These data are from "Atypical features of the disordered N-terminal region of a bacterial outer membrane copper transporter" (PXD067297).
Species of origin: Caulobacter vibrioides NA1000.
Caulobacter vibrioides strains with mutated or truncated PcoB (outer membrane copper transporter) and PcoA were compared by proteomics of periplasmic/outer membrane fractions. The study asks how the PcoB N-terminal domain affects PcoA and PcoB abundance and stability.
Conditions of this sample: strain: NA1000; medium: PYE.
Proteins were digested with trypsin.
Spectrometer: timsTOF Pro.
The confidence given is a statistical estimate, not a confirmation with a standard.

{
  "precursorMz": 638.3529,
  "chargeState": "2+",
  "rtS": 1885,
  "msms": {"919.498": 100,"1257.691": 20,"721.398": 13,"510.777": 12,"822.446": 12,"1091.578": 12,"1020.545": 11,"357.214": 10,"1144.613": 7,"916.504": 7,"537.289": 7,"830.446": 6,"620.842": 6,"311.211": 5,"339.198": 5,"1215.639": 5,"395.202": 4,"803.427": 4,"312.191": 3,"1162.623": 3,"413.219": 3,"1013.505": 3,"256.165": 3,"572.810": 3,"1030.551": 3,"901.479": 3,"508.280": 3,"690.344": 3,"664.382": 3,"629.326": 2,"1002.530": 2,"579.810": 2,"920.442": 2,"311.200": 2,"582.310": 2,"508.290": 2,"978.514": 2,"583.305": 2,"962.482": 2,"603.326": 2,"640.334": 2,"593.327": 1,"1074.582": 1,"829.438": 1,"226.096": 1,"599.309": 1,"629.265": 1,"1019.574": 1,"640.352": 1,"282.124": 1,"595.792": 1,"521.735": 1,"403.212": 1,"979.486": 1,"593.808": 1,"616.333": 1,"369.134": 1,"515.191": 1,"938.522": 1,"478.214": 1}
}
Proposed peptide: IAATPTGGVLGYR
Conf.: almost certain, 99%
Molecular formula: C57H94N16O17; Calculated monoisotopic mass: 1274.6983 Da; Precursor mass error: -5.5 ppm; Matched intensity: 66%; Protein: NlpC/P60 family protein (CCNA_03031, A0A0H3CC60); Residues: 265-277; Measured neutral mass: 1274.691 Da
Fragment matches: b3 at 256.165, b4-H2O at 339.198, b4 at 357.214, y3 at 395.202, y8-NH3^2+ at 403.212, y4 at 508.290, y10^2+ at 510.777, y11-H2O^2+ at 537.289, y12-H2O^2+ at 572.810, y6 at 664.382, y7 at 721.398, y8 at 822.446, y9-H2O at 901.479, y9 at 919.498, b11 at 938.522, y10-H2O at 1002.530, y10 at 1020.545, y11 at 1091.578, y12-H2O at 1144.613, y12 at 1162.623